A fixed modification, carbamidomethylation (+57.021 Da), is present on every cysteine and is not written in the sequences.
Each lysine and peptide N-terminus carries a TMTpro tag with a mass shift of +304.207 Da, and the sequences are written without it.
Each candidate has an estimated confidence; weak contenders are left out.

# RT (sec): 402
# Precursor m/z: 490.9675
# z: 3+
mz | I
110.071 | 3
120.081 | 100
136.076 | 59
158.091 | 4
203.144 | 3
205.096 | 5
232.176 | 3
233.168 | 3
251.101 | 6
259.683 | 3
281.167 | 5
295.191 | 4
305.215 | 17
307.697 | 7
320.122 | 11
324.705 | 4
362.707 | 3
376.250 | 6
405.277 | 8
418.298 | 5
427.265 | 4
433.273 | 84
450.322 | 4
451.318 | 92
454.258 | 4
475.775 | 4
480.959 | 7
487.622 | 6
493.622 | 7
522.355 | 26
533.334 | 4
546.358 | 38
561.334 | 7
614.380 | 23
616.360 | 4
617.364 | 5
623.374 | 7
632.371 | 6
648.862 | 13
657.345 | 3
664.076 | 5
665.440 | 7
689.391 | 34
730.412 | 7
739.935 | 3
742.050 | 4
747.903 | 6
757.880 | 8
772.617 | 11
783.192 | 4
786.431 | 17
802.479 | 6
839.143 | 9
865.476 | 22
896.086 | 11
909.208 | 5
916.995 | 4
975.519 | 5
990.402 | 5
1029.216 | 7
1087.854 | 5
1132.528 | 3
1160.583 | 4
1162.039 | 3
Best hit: AGGAAGLFAK (almost certain, 99%)
Calculated mass: 1469.8851 Da
Precursor error: -3.0 ppm
Bond coverage: 8 of 9
Organism: Homo sapiens
Residues whose order the peaks leave open: G3-A4
Labelled peaks:
- y_1, 451.318
- y_2, 522.355
- b_1, 376.250
- b_2, 433.273
- b_4, 561.334
- b_5, 632.371
- b_6, 689.391
- b_7, 802.479
- a_2, 405.277
- a_4, 533.334
- immonium F, 120.081
- tag ion, 305.215

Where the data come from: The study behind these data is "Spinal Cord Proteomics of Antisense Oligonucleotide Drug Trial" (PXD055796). The biological material was derived from Homo sapiens. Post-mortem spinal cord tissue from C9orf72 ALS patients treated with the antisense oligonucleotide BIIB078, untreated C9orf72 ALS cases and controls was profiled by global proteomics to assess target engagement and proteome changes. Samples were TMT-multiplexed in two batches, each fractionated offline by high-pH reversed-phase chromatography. Proteins were proteolysed with trypsin. The instrument was Orbitrap Astral, and the fragmentation method was HCD.